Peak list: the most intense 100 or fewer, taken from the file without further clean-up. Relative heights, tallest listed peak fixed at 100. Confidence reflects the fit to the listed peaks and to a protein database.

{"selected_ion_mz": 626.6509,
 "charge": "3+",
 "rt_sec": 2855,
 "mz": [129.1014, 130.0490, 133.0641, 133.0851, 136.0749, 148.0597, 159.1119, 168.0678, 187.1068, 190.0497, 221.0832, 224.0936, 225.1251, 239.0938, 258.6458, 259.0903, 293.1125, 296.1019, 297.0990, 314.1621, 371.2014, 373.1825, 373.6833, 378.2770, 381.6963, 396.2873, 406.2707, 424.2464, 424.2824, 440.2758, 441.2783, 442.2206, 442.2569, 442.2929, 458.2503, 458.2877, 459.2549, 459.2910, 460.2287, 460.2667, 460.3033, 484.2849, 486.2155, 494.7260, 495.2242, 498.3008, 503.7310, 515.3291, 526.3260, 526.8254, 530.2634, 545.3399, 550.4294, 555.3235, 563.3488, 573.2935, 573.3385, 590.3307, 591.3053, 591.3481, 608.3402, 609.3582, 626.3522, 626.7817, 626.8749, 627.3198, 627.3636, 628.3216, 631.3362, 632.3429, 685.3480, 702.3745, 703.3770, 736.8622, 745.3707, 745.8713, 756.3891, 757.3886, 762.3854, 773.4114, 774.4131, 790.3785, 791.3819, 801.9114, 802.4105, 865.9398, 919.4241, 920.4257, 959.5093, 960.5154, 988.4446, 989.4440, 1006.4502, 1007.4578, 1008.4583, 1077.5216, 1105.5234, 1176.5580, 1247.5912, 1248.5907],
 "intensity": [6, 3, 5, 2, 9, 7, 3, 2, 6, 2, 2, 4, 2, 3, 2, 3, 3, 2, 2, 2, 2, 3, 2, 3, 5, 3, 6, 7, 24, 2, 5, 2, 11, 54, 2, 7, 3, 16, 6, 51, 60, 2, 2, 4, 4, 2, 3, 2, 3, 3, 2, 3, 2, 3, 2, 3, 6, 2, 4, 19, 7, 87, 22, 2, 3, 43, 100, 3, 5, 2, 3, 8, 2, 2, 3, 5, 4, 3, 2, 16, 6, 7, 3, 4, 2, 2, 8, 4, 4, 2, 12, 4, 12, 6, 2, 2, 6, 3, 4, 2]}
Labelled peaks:
148.06 y1
631.34 y5
702.37 y6
773.41 y7
959.51 y9
371.20 b3
314.16 b5++
790.38 b6
919.42 b7
1006.45 b8
503.73 b8++
1105.52 b9
1176.56 b10
1247.59 b11
745.37 b13++
801.91 b14++
865.94 b15++
130.05 y1-H2O
259.09 y2-NH3
486.22 y4-NH3
685.35 y6-NH3
756.39 y7-NH3
988.44 b8-H2O
494.73 b8-H2O++
736.86 b13-NH3++
187.11 a2
762.39 a6
1077.52 a9
484.28 internal KNLQ
136.07 immonium Y
495.22 b8-H2O++ isotope
632.34 y5 isotope
703.38 y6 isotope
757.39 y7-NH3 isotope
774.41 y7 isotope
791.38 b6 isotope
802.41 b14++ isotope
920.43 b7 isotope
960.52 y9 isotope
989.44 b8-H2O isotope
1007.46 b8 isotope
1008.46 b8 2nd isotope
1248.59 b11 isotope
Shortlist: {"DVRQQYESVAAKNLQE": "99%"}
Modifications: none
Matched intensity: 23%
Neutral mass: 1876.931 Da

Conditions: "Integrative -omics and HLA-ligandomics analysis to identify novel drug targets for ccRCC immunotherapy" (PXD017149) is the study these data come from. The sample was taken from Homo sapiens. The sample: material: tumor tissue; clinical group: clear cell renal cell carcinoma; extract: HLA class II peptides (Tü39 and L243 immunoprecipitation). No protease digestion was performed before the peptides were measured. MS2 spectra: HCD, acquired on LTQ Orbitrap.